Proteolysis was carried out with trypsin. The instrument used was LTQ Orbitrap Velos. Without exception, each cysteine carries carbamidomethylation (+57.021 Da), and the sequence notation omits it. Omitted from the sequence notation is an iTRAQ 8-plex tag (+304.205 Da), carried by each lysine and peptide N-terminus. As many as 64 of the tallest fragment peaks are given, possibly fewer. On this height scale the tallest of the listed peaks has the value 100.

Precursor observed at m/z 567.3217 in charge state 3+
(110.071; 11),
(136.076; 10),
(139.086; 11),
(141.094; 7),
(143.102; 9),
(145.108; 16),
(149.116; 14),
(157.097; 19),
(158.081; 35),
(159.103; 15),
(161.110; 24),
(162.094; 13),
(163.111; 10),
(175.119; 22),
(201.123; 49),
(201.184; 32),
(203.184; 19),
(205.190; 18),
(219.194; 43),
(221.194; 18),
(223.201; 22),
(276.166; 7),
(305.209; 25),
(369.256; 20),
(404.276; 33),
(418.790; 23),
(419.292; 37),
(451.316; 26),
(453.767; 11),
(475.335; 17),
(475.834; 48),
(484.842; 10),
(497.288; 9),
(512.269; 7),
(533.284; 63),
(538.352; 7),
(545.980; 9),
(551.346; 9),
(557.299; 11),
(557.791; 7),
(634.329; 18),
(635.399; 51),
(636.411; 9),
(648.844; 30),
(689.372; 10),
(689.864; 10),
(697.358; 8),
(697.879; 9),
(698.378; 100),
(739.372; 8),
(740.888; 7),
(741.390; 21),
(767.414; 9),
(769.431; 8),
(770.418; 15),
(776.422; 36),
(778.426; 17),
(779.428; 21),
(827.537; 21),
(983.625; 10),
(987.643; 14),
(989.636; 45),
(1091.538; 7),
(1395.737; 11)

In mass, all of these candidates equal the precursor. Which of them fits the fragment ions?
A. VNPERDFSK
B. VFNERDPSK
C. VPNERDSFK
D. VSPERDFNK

B
b and y ions that find a matching peak: 4 for A, 8 for B, 3 for C and 3 for D.

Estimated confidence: firm
Explained peaks:
305.209  whole tag
404.276  b1
451.316  y1
453.767  y5++
533.284  b6++
538.352  y2
551.346  b2
635.399  y3
648.844  y8++
776.422  b4-H2O